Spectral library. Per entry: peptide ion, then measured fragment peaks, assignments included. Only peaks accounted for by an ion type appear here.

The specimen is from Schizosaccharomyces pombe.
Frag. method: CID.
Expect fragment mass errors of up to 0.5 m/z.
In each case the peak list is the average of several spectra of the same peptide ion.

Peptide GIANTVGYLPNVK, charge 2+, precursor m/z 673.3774
457.3 68 y4 or b5
538.3 22 b6-H2O
539.3 26 b6-NH3
540.4 7 b6-NH3 13C
556.3 8 b6
570.4 29 y5
571.4 6 y5 13C
579.4 13 y11-H2O 2+
596.3 10 b7-NH3
664.6 65 precursor-H2O 2+
733.5 15 y6
734.4 5 y6 13C
758.4 7 b8-H2O
759.5 15 b8-NH3
790.5 100 y7
791.5 22 y7 13C
872.5 30 b9-NH3 or y8-NH3
889.4 50 y8
890.5 13 y8 13C
990.6 6 y9
Confidence: 99%

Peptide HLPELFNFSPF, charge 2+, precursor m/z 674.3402
263.2 26 y2
350.2 18 y3
477.3 3 b4
497.2 2 y4
590.3 5 b5
611.3 11 y5
665.3 16 precursor-H2O 2+
737.4 22 b6
738.3 2 b6 13C
758.4 5 y6
851.5 7 b7
871.4 3 y7
998.4 46 b8
999.5 5 b8 13C
1067.5 5 b9-H2O
1085.5 100 b9
1086.5 10 b9 13C
Confidence: 99%

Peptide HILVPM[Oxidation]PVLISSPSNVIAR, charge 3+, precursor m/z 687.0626
378.9 5 y7 2+
452.3 25 b8 2+
463.3 7 b4
509.0 46 b9 2+
522.3 7 y10 2+
565.5 100 b10 2+
572.5 5 y5
608.8 36 b11 2+
643.5 71 b12-H2O 2+
652.5 52 b12 2+
677.0 11 y13 2+
707.4 13 b6
756.4 82 y7
757.5 19 y7 13C
843.5 39 y8
844.4 8 y8 13C
851.1 28 b16 2+
903.6 8 b8
907.7 24 b17 2+
930.5 42 y9
931.6 11 y9 13C
943.2 18 b18 2+
1016.6 10 b9
1043.5 19 y10
1044.7 8 y10 13C
1156.8 12 y11
Confidence: 99%

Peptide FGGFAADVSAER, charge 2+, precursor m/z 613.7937
262.1 10 b3
375.3 15 y3
381.2 24 a4
409.3 8 b4
452.3 14 a5
462.3 49 y4
463.3 7 y4 13C
480.2 18 b5
533.2 8 b6-H2O
551.4 21 b6
561.4 36 y5
562.4 7 y5 13C
604.5 50 precursor-H2O 2+
648.3 10 b7-H2O
666.2 9 b7
676.3 67 y6
677.4 12 y6 13C
747.4 100 y7
748.4 20 y7 13C
765.3 16 b8
818.4 87 y8
819.5 22 y8 13C
965.6 8 y9
1022.5 9 y10
Confidence: 99%

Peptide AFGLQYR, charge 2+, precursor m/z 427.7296
191.1 23 a2
219.1 18 b2
276.1 4 b3
338.3 9 y2
361.3 5 a4
389.1 6 b4
390.1 2 b4 13C
392.3 8 y6 2+
418.8 41 precursor-H2O 2+
466.3 19 y3
517.2 3 b5
579.4 7 y4
636.4 100 y5
637.4 25 y5 13C
Confidence: 99%